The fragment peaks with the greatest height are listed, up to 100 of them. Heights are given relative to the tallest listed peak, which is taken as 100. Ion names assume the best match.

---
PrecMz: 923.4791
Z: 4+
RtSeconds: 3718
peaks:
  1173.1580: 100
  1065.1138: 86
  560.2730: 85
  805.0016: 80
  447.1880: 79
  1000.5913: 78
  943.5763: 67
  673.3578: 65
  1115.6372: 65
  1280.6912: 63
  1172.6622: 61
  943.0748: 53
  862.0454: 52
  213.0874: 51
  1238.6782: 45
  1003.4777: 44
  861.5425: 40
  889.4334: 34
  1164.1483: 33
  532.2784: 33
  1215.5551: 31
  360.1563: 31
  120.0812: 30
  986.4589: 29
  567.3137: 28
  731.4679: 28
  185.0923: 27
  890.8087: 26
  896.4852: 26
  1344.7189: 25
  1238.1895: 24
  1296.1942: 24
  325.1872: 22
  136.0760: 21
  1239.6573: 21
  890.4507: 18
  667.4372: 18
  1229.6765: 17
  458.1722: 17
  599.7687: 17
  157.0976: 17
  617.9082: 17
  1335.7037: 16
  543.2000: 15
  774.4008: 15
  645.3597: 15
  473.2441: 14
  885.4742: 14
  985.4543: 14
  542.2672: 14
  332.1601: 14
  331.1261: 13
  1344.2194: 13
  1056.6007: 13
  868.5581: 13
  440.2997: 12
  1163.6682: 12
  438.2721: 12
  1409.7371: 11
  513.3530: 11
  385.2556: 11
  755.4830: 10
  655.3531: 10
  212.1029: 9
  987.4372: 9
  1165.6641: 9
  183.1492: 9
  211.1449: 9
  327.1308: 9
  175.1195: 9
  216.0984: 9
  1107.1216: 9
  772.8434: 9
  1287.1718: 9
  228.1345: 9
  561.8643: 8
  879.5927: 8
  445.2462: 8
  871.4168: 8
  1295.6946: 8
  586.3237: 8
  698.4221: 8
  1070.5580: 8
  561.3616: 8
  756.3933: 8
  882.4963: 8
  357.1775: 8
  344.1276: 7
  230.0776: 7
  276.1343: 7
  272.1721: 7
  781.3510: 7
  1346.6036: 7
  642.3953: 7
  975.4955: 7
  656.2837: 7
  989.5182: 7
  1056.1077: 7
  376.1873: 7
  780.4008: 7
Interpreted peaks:
m/z 175.1195: y1
m/z 272.1721: y2
m/z 385.2556: y3
m/z 879.5927: y7
m/z 440.2997: y7^2+
m/z 561.3616: y9^2+
m/z 617.9082: y10^2+
m/z 667.4372: y11^2+
m/z 731.4679: y12^2+
m/z 805.0016: y13^2+
m/z 861.5425: y14^2+
m/z 943.0748: y15^2+
m/z 1000.5913: y16^2+
m/z 1065.1138: y17^2+
m/z 1115.6372: y18^2+
m/z 1172.6622: y19^2+
m/z 1238.1895: y20^2+
m/z 1295.6946: y21^2+
m/z 1344.2194: y22^2+
m/z 896.4852: y22^3+
m/z 185.0923: b2
m/z 332.1601: b3
m/z 447.1880: b4
m/z 560.2730: b5
m/z 673.3578: b6
m/z 774.4008: b7
m/z 889.4334: b8
m/z 1003.4777: b9
m/z 1215.5551: b11
m/z 1346.6036: b12
m/z 1056.1077: y17-18^2+
m/z 1056.6007: y17-17^2+
m/z 1107.1216: y18-17^2+
m/z 1164.1483: y19-17^2+
m/z 1229.6765: y20-17^2+
m/z 1287.1718: y21-17^2+
m/z 1335.7037: y22-17^2+
m/z 542.2672: b5-18
m/z 655.3531: b6-18
m/z 756.3933: b7-18
m/z 871.4168: b8-18
m/z 985.4543: b9-18
m/z 986.4589: b9-17
m/z 157.0976: a2
m/z 532.2784: a5
m/z 645.3597: a6
m/z 183.1492: internal PI-28
m/z 211.1449: internal PI
m/z 212.1029: internal NP
m/z 213.0874: internal PD
m/z 216.0984: internal NT
m/z 228.1345: internal QV
m/z 230.0776: internal DN
m/z 276.1343: internal FQ
m/z 327.1308: internal DNP
m/z 331.1261: internal TDN
m/z 344.1276: internal PDM
m/z 360.1563: internal PFD
m/z 376.1873: internal FDI
m/z 458.1722: internal NPDM
m/z 473.2441: internal PFDI
m/z 586.3237: internal PFDII
m/z 120.0812: F immonium
m/z 136.0760: Y immonium
m/z 561.8643: y9^2+ isotope
m/z 862.0454: y14^2+ isotope
m/z 943.5763: y15^2+ isotope
m/z 1173.1580: y19^2+ isotope
m/z 1296.1942: y21^2+ isotope
m/z 1344.7189: y22^2+ isotope
Best hit: SPFDIITDNPDMNTEDYLFQVILEKPIRIPR with an M+1 precursor - likely, 80%; or SPFDIITDNPDMN[+0.9840]TEDYLFQVILEKPIRIPR - long shot, 5%
Either deamidation, or the instrument picked a heavier isotope.
From protein: Protein kinase C zeta type (PRKCZ, Q05513)
Location: 449-479
Protein's organism: Homo sapiens
Neutral mass: 3689.887 Da (M+1 peak)

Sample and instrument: Sample from Homo sapiens. The sample was digested using trypsin. Fragmentation | HCD.